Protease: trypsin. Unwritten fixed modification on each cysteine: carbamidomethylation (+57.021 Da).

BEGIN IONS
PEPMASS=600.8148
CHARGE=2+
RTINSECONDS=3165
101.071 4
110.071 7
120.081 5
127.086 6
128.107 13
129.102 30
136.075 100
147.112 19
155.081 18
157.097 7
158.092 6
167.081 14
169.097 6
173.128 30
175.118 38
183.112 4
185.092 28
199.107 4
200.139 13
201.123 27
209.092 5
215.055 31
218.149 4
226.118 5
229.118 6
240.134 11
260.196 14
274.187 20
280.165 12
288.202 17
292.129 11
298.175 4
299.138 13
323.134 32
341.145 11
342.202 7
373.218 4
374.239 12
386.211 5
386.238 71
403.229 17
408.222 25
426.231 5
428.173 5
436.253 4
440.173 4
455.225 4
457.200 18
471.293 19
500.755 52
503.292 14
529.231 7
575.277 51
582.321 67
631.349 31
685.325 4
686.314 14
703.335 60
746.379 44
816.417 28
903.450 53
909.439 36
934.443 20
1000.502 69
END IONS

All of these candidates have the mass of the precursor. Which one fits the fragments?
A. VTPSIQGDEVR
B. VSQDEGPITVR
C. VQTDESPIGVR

It is A, VTPSIQGDEVR. Matched b and y ions stand at 11 for A, 2 for B and 2 for C.

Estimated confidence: 99%
Peak assignments: Q immonium = 101.071, y1-NH3 = 158.092, a2 = 173.128, y1 = 175.118, b2-H2O = 183.112, b2 = 201.123, y2 = 274.187, b3-H2O = 280.165, b3 = 298.175, y3 = 403.229, PSIQ internal = 426.231, y9++ = 500.755, y5 = 575.277, y6-H2O = 685.325, y6-NH3 = 686.314, y6 = 703.335, y7 = 816.417, y8 = 903.450, y9 = 1000.502